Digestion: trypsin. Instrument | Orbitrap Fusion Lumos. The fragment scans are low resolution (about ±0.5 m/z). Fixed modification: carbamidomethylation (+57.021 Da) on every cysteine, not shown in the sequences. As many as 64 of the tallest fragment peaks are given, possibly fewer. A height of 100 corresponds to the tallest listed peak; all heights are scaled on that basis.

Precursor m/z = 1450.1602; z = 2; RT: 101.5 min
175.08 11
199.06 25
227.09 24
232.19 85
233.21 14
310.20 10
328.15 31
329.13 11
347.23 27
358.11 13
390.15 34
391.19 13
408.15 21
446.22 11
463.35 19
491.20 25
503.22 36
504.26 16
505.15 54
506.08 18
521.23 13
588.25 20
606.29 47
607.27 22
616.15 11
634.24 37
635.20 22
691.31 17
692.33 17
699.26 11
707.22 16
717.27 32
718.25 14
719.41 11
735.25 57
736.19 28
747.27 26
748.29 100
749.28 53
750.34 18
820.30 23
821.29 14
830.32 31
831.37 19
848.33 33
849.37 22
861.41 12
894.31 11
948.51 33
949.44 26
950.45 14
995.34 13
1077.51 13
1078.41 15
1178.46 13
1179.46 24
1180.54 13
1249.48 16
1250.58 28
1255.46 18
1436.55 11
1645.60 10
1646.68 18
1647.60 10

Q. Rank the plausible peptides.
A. TPEYDELFSGDPIWATESIGGMGVDGR
Certainty: high, 99%

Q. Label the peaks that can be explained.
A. 175.08 = y1, 232.19 = y2, 347.23 = y3, 446.22 = y4, 503.22 = y5, 634.24 = y6, 691.31 = y7, 748.29 = y8, 861.41 = y9, 948.51 = y10, 1077.51 = y11, 1178.46 = y12, 1249.48 = y13, 199.06 = b2, 328.15 = b3, 491.20 = b4, 606.29 = b5, 735.25 = b6, 848.33 = b7, 995.34 = b8, 310.20 = b3-H2O, 588.25 = b5-H2O, 717.27 = b6-H2O, 830.32 = b7-H2O, 707.22 = a6, 820.30 = a7, 504.26 = y5 isotope, 607.27 = b5 isotope, 718.25 = b6-H2O isotope, 736.19 = b6 isotope, 749.28 = y8 isotope, 831.37 = b7-H2O isotope, 849.37 = b7 isotope, 949.44 = y10 isotope

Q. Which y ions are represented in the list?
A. y1, y2, y3, y4, y5, y6, y7, y8, y9, y10, y11, y12 and y13.